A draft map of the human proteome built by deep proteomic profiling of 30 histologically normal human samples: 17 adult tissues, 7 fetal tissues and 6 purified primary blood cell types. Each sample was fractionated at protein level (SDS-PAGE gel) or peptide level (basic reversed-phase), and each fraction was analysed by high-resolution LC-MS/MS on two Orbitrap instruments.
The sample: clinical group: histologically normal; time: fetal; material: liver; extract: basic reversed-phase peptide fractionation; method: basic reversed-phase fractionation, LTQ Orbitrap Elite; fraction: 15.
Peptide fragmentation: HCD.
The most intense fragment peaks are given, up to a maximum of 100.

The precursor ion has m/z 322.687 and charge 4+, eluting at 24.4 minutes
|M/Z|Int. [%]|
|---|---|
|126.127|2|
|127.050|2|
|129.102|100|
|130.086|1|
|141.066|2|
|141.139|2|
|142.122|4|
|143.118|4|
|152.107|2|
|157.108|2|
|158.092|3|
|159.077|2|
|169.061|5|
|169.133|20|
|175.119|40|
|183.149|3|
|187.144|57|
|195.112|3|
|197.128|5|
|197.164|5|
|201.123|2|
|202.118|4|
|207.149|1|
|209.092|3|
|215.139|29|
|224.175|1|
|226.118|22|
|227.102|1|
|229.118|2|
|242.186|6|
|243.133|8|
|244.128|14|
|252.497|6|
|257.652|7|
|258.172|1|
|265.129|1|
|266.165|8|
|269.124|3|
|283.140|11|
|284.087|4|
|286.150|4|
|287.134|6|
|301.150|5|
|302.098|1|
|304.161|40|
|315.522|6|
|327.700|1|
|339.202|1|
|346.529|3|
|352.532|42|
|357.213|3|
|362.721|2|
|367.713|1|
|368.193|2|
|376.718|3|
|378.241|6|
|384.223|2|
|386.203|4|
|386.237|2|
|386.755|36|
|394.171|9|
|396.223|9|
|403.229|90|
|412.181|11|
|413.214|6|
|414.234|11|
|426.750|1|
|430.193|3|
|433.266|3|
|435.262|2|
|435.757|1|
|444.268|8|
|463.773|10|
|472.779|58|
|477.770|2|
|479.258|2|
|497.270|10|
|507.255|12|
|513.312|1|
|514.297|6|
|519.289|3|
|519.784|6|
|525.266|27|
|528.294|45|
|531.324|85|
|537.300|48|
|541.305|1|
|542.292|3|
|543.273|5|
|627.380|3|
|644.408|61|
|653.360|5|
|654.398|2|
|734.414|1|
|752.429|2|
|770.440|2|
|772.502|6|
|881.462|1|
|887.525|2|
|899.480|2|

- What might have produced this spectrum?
  TLEGDKLKVER
Est. probability: 0.99

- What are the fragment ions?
  175.119 -> y1 +R; 304.161 -> y2 +E; 403.229 -> y3 +V; 202.118 -> y3^2; 531.324 -> y4 +K; 266.165 -> y4^2; 644.408 -> y5 +L; 772.502 -> y6 +K; 386.755 -> y6^2; 258.172 -> y6^3; 887.525 -> y7 +D; 444.268 -> y7^2; 472.779 -> y8^2 +G; 315.522 -> y8^3; 537.300 -> y9^2 +E; 215.139 -> b2 +TL; 157.108 -> y1-18; 158.092 -> y1-17; 286.150 -> y2-18; 287.134 -> y2-17; 386.203 -> y3-17; 513.312 -> y4-18; 514.297 -> y4-17; 257.652 -> y4-17^2; 627.380 -> y5-17; 378.241 -> y6-17^2; 435.262 -> y7-18^2; 435.757 -> y7-17^2; 463.773 -> y8-18^2; 528.294 -> y9-18^2; 197.128 -> b2-18; 187.144 -> a2; 201.123 -> VE-28 internal; 229.118 -> VE internal; 242.186 -> KL internal; 243.133 -> LE internal; 244.128 -> DK internal; 284.087 -> EGD-18 internal; 301.150 -> GDK internal; 302.098 -> EGD internal; 357.213 -> DKL internal; 414.234 -> GDKL internal; 430.193 -> EGDK internal

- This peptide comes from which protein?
  Electron transfer flavoprotein subunit beta (ETFB, P38117), residues 154 to 164.

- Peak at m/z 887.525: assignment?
  m/z 887.525, ion y7, the last 7 residues (DKLKVER), charge 1+.

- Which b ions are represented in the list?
  b2.

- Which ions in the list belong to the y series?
  y1, y2, y3, y4, y5, y6, y7, y8 and y9.